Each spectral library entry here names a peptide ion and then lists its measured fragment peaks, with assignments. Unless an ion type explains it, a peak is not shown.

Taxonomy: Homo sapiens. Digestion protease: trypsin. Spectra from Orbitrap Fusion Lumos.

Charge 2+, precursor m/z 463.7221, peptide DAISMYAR
104.0524 637 [Imm-M];
136.0753 2333 [Imm-Y];
159.0758 2343 [a2];
173.1285 862 [internal IS-CO];
175.1183 1890 [y1];
187.0707 1456 [b2];
201.1226 552 [internal IS];
409.2187 849 [y3];
540.2615 1375 [y4];
627.2913 10000 [y5];
740.3743 2014 [y6]
Certainty: 99%